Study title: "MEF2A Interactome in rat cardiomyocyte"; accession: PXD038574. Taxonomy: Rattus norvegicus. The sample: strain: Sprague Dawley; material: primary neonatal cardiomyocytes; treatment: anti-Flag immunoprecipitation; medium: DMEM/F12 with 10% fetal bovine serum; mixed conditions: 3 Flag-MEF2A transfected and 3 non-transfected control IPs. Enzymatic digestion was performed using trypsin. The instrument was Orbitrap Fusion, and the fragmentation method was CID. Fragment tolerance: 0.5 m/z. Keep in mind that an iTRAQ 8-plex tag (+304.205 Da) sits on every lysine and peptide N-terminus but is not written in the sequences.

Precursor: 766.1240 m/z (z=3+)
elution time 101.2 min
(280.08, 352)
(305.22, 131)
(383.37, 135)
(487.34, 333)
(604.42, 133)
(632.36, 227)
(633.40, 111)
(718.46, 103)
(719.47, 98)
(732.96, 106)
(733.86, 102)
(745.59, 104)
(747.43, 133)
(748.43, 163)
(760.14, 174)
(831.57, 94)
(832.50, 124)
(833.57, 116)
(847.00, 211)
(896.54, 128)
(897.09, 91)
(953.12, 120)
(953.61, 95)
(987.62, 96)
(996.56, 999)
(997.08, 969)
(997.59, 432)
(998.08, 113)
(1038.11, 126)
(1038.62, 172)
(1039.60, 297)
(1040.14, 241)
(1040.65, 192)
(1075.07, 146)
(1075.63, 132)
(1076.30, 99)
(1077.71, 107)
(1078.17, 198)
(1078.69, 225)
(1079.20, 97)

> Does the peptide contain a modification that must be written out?
None.

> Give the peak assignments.
b2-H2O 487.34, b3 604.42, y6 632.36, y6 iso1 633.40, b4 718.46, b9(2+) 732.96, y7 745.59, b5 831.57, y8 832.50, y14(2+) 847.00, y15(2+) 896.54, y16(2+) 953.12

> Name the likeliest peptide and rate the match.
SLVNLGGSKSISISVAR (prob. 99%)

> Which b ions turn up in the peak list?
b3, b4, b5 and b9.

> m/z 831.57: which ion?
The peak at m/z 831.57 comes from b5, that is, the first 5 residues (SLVNL), charge 1+.

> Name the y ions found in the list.
y6, y7, y8, y14, y15 and y16.